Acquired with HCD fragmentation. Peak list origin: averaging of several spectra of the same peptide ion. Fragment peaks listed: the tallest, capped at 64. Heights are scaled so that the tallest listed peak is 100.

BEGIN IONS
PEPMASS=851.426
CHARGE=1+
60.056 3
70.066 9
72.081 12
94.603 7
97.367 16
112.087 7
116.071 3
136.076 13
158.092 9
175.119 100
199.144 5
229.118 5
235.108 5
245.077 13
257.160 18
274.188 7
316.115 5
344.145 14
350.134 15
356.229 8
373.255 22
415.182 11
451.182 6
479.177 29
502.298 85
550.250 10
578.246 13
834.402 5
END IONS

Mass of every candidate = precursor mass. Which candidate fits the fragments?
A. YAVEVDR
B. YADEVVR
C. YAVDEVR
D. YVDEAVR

B, that is, YADEVVR.

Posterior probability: 0.99
Peaks accounted for:
imm. V 72.08
imm. R-NH3 112.09
imm. Y 136.08
y1+ 175.12
int(VV) 199.14
int(EV) 229.12
b2+ 235.11
int(DE) 245.08
y2+ 274.19
int(ADE) 316.12
int(DEV) 344.15
b3+ 350.13
y3+ 373.26
int(ADEV) 415.18
a4+ 451.18
b4+ 479.18
y4+ 502.30
a5+ 550.25
b5+ 578.25
prec-NH3+ 834.40